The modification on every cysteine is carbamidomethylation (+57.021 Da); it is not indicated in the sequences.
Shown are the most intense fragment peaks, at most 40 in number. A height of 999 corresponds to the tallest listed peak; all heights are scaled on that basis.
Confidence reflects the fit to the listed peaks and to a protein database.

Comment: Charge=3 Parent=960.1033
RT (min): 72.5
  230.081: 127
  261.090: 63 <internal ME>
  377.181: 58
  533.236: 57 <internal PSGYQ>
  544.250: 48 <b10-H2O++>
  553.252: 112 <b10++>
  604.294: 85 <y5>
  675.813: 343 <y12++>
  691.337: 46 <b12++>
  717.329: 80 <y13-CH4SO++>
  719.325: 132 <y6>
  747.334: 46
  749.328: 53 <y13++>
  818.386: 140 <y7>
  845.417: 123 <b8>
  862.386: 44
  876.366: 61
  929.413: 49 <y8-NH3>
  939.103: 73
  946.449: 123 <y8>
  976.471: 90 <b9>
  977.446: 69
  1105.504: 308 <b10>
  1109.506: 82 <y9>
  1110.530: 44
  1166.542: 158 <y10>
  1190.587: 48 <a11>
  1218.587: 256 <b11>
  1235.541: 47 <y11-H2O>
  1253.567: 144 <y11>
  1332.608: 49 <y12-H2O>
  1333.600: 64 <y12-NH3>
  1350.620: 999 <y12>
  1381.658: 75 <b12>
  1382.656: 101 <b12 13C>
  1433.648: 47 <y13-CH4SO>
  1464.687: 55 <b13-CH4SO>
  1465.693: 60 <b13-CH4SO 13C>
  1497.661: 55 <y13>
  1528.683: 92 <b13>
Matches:
#1 KTPSNM(ox)AVMEIYM(ox)PSGYQVDEEQAK (0.98)
Modifications: oxidation on M6 and oxidation on M13
Molecular formula: C122H192N30O44S3
Calculated mass: 2877.2871 Da
Mass error: +0.3 ppm
Bonds covered: 13 of 24
Source protein: TEP1-F (RvY_13322, A0A1D1VMF5)
Species: Ramazzottius varieornatus

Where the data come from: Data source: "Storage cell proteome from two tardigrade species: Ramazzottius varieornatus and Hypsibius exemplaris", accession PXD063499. The study's record names Ramazzottius varieornatus and Hypsibius exemplaris. Conditions of this sample: material: storage cells; treatment: starved 48 h. Digestion of the proteins employed trypsin. Instrument: Orbitrap Exploris 480 (fragmentation by HCD).